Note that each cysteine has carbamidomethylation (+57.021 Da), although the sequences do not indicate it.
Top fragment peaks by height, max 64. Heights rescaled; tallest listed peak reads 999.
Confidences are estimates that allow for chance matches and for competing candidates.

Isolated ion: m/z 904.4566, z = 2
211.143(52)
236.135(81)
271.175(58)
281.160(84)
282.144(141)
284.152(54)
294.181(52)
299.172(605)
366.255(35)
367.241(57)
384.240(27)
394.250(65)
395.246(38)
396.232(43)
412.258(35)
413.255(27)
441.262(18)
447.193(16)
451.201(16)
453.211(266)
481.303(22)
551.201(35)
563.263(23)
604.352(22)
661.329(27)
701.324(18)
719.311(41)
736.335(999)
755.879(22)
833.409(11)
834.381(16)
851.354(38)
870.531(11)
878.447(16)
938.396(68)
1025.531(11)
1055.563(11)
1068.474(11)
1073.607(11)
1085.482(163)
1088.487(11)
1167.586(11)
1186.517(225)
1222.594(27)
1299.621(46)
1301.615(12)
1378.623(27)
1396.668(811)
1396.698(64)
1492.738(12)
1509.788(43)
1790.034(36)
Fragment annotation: 736.34 = y6; 1396.67 = y12; 299.17 = b3; 453.21 = y3; 1186.52 = y10; 282.14 = b3-NH3; 281.16 = b3-H2O; 938.40 = y8; 394.25 = b4-H2O; 271.18 = a3; 211.14 = internal-LP; 719.31 = y6-NH3; 851.35 = y7; 412.26 = b4; 551.20 = y4-NH3; 1378.62 = y12-H2O; 447.19 = internal-FSDP; 1055.56 = b10-NH3
Assignment: QGLLPLTFSDPADYDR (prob. 0.90)
Formula: C81H122N20O27; Calculated monoisotopic mass: 1806.8788 Da; Precursor error: +11.0 ppm; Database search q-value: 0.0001; Protein match: Aconitate hydratase, mitochondrial (LOC398139, Q6NTP7); Location: 704-719; Precursor neutral mass: 1806.899 Da

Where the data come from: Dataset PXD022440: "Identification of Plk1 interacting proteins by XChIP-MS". The sample is from Xenopus laevis. Formaldehyde cross-linked nuclei, sonication, immunoprecipitation with anti-Plk1 or pre-immune serum on protein A Sepharose, short SDS-PAGE, in-gel trypsin digestion; nanoRSLC C18 75 cm, 180 min gradient, TripleTOF 4600, DDA top 20 CID. Experimental condition: material: chromatin immunoprecipitate from sperm nuclei replicated in egg extract; extract: formaldehyde cross-linked chromatin immunoprecipitation, in-gel tryptic digest. The proteins underwent trypsin digestion. The peptides were measured on TripleTOF 4600.